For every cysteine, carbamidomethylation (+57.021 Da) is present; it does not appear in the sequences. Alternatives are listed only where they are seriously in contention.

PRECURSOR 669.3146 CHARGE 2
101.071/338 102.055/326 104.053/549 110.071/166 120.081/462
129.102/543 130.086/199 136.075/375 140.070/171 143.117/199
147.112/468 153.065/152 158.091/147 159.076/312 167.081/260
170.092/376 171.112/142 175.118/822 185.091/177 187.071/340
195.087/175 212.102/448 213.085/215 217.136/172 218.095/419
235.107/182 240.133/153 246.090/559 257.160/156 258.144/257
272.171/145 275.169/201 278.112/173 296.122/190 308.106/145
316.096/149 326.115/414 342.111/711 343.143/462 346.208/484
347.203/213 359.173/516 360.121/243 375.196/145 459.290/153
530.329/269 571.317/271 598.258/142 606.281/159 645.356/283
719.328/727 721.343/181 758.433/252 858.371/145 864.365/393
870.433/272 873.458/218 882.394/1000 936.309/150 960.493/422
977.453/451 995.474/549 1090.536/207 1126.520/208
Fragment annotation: E immonium (102.055), M immonium (104.053), Y immonium (136.075), y1-NH3 (158.091), y1 (175.118), b2 (212.102), b3-NH3 (326.115), b3 (343.143), y3 (375.196), y7 (719.328), y8 (882.394), y9 (995.474), y10 (1126.520)
Peptide call: NPMLYGASEAER
Certainty: 0.90
PTMs: none; Elemental formula: C56H88N16O20S; Theoretical neutral mass: 1336.6082 Da; Precursor error: +4.9 ppm; Matched intensity: 31%; Backbone bonds with an ion: 6 of 11; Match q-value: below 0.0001; Organism: Phaeocystis antarctica; Precursor neutral mass: 1336.615 Da; Order taken from the database: N1-P2, G6-E9, A10-E11

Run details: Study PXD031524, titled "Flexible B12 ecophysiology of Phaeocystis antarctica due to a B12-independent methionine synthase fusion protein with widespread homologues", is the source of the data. The sample under study is from Phaeocystis antarctica. Enzyme used for proteolysis: trypsin. MS used: Q Exactive.